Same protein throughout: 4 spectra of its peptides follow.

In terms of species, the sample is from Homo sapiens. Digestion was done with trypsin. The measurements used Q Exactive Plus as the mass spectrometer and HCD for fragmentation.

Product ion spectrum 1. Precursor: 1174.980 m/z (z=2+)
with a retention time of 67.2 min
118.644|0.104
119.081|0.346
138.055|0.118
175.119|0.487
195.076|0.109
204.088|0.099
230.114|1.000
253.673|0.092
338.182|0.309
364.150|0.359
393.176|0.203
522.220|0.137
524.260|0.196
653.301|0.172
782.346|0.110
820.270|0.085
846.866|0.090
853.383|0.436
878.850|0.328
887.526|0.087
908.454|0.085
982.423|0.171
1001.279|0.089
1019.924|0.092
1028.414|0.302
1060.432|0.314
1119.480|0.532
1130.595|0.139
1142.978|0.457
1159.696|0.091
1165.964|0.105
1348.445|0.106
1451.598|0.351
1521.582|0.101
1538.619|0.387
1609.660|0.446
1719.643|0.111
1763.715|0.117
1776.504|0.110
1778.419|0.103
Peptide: TQYEAM[+15.9949]ASSNMHEAEEWYR (0.99)
Peak identities: 175.119 = y1 | 338.182 = y2 | 524.260 = y3 | 653.301 = y4 | 782.346 = y5 | 853.383 = y6 | 982.423 = y7 | 1119.480 = y8 | 1451.598 = y11 | 1538.619 = y12 | 1609.660 = y13 | 878.850 = y14²⁺ | 1060.432 = y17²⁺ | 230.114 = b2 | 393.176 = b3 | 522.220 = b4 | 1521.582 = y12-NH3 | 1142.978 = p-CH4SO²⁺ | 1165.964 = p-H2O²⁺ | 364.150 = int YEA

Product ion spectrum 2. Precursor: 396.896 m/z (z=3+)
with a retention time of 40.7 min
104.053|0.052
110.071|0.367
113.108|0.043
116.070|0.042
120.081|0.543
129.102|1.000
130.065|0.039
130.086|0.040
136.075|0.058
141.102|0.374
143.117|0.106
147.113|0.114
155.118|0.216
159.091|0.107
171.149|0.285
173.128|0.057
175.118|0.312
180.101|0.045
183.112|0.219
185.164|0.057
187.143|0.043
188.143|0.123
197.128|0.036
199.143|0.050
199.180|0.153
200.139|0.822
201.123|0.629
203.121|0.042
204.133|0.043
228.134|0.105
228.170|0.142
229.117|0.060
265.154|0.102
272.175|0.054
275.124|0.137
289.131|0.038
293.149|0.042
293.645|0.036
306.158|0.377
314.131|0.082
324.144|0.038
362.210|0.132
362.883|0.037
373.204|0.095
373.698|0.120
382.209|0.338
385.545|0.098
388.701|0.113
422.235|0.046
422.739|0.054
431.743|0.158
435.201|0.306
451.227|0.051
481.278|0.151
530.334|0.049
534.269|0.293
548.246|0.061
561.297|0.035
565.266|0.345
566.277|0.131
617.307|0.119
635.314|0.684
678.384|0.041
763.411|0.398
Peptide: NIVVKTVEMR (0.99)
Peak identities: 175.118 = y1 | 306.158 = y2 | 435.201 = y3 | 534.269 = y4 | 635.314 = y5 | 763.411 = y6 | 382.209 = y6²⁺ | 431.743 = y7²⁺ | 481.278 = y8²⁺ | 228.134 = b2 | 289.131 = y2-NH3 | 617.307 = y5-H2O | 373.204 = y6-H2O²⁺ | 373.698 = y6-NH3²⁺ | 422.739 = y7-H2O²⁺ | 200.139 = a2 | 104.053 = M immonium

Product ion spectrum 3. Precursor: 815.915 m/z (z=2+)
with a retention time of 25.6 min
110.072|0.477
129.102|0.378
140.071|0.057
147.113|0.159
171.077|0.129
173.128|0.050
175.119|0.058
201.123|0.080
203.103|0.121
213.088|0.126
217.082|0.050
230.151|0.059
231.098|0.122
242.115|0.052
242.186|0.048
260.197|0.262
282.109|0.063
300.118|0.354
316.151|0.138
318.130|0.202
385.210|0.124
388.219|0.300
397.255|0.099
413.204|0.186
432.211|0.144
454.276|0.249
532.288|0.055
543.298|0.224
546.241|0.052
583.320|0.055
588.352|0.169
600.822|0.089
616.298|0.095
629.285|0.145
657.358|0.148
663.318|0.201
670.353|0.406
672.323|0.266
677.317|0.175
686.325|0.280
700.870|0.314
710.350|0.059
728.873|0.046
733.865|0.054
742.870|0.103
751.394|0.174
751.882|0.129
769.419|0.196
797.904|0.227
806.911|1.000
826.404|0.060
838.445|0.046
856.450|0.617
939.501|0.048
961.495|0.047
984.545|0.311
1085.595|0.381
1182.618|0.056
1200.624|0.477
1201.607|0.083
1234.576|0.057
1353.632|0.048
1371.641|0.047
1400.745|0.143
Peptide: ETSLDTKSVSEGHLK (0.99)
Peak identities: 147.113 = y1 | 260.197 = y2 | 397.255 = y3 | 454.276 = y4 | 583.320 = y5 | 670.353 = y6 | 769.419 = y7 | 385.210 = y7²⁺ | 856.450 = y8 | 984.545 = y9 | 1085.595 = y10 | 543.298 = y10²⁺ | 1200.624 = y11 | 600.822 = y11²⁺ | 657.358 = y12²⁺ | 1400.745 = y13 | 700.870 = y13²⁺ | 751.394 = y14²⁺ | 231.098 = b2 | 318.130 = b3 | 546.241 = b5 | 961.495 = b9 | 1234.576 = b12 | 1371.641 = b13 | 686.325 = b13²⁺ | 742.870 = b14²⁺ | 129.102 = y1-H2O | 242.186 = y2-H2O | 838.445 = y8-H2O | 1182.618 = y11-H2O | 213.088 = b2-H2O | 300.118 = b3-H2O | 413.204 = b4-H2O | 629.285 = b6-H2O | 1353.632 = b13-H2O | 677.317 = b13-H2O²⁺ | 733.865 = b14-H2O²⁺ | 203.103 = a2 | 806.911 = p-H2O²⁺ | 173.128 = int SL-CO | 201.123 = int SL | 217.082 = int DT | 230.151 = int TK | 316.151 = int SLD | 432.211 = int DTKS | 110.072 = H immonium

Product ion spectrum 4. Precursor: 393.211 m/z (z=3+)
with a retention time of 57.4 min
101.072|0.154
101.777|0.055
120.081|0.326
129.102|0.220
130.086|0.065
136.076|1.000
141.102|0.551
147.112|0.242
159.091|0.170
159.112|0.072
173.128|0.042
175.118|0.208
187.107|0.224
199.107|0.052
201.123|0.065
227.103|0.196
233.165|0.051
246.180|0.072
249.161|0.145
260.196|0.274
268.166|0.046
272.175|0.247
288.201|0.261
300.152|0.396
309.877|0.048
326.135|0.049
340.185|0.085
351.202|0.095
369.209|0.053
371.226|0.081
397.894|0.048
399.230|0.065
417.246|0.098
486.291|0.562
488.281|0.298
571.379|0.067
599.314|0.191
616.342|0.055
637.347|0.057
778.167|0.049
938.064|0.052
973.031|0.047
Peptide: LADVYQAELR (0.99)
Peak identities: 175.118 = y1 | 288.201 = y2 | 417.246 = y3 | 488.281 = y4 | 616.342 = y5 | 300.152 = b3 | 399.230 = b4 | 599.314 = y5-NH3 | 371.226 = a4 | 101.072 = Q immonium | 136.076 = Y immonium

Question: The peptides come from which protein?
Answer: Glial fibrillary acidic protein (GFAP, P14136).

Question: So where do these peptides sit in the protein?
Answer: LADVYQAELR (112-121), TQYEAMASSNMHEAEEWYR (240-258), ETSLDTKSVSEGHLK (391-405), NIVVKTVEMR (407-416).

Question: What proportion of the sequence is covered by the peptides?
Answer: Coverage by residue: 54 of 432 (12%).